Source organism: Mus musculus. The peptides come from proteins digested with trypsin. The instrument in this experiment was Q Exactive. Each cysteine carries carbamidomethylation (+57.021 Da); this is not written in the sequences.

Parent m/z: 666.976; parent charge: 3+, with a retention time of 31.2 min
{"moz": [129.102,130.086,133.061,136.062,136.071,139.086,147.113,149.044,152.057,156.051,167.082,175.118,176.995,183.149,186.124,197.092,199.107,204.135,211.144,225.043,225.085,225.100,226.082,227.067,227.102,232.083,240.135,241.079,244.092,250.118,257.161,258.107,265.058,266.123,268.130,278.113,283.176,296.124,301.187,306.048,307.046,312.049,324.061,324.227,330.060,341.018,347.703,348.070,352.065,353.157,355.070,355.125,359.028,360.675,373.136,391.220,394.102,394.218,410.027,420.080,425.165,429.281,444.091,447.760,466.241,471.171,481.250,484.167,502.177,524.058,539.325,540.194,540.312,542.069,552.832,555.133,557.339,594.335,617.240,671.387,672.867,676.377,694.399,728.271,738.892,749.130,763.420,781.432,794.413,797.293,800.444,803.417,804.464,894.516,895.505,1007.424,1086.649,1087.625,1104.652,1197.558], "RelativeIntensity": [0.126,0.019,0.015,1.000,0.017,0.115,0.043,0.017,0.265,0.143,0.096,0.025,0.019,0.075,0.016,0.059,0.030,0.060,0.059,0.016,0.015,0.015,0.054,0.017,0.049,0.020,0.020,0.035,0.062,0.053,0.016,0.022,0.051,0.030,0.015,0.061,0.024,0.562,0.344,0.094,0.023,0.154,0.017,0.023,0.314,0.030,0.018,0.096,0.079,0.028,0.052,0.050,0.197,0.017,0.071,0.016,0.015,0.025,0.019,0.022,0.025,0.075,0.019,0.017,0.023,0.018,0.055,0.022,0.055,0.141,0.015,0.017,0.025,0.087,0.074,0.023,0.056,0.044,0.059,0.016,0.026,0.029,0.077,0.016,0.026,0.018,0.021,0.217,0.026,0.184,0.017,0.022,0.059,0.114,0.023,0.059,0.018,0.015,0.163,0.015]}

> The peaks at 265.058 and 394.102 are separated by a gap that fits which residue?
That is a gap of 129.044, so it matches glutamate (E) (residue mass 129.043).

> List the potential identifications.
* S[+79.9663]PEEDQEPIISHQKPGK 99%

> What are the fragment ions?
m/z 129.102: y1-18
m/z 130.086: y1-17
m/z 147.113: y1
m/z 167.082: b2-98
m/z 186.124: y2-18
m/z 204.135: y2
m/z 265.058: b2
m/z 283.176: y3-18
m/z 296.124: b3-98
m/z 301.187: y3
m/z 324.227: internal PII
m/z 347.703: y6^2
m/z 353.157: internal SHQ
m/z 355.125: internal EDQ-18
m/z 373.136: internal EDQ
m/z 391.220: y7^2
m/z 394.102: b3
m/z 394.218: internal HQK
m/z 425.165: b4-98
m/z 429.281: y4
m/z 447.760: y8^2
m/z 466.241: internal ISHQ
m/z 471.171: internal PEED
m/z 481.250: internal SHQK
m/z 502.177: internal EEDQ
m/z 540.194: b5-98
m/z 540.312: y5-17
m/z 552.832: y10^2
m/z 557.339: y5
m/z 672.867: y12-17^2
m/z 676.377: internal PIISHQ
m/z 694.399: y6
m/z 728.271: internal PEEDQE
m/z 738.892: y13^2
m/z 763.420: y7-18
m/z 781.432: y7
m/z 794.413: y14-18^2
m/z 797.293: b7-98
m/z 803.417: y14^2
m/z 894.516: y8
m/z 1007.424: b9-98
m/z 1086.649: y10-18
m/z 1087.625: y10-17
m/z 1104.652: y10

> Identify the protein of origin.
Elongin-A (Eloa, Q8CB77), residues 195 to 211.

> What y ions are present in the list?
y1, y2, y3, y4, y5, y6, y7, y8, y10, y13 and y14.

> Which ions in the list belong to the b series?
b2 and b3.

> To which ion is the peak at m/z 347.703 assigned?
It is y6^2 at m/z 347.703: the last 6 residues (HQKPGK), charge 2+.